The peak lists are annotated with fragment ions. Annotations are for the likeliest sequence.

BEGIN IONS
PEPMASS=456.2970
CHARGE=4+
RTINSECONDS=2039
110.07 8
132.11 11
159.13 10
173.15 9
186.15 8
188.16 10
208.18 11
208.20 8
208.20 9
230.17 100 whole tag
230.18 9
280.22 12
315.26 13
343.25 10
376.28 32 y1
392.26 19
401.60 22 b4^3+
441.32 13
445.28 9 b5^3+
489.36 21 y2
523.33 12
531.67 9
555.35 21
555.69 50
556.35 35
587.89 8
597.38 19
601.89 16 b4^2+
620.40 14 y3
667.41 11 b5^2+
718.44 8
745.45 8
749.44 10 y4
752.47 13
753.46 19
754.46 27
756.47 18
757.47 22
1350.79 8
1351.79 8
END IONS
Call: (+229.16)-K(+229.16)EK(+229.16)EMLK(+229.16)
How sure: tentative, 50%
Competing matches: (+229.16)-K(+229.16)K(+229.16)EEMLK(+229.16) (doubtful, 30%)
Measured neutral mass: 1821.159 Da

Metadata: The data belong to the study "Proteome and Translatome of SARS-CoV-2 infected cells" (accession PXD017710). Sample from Homo sapiens. Conditions of this sample: run type: fraction series; material: cells; fraction: 6. Cleaved with trypsin. Acquired on Q Exactive HF with HCD.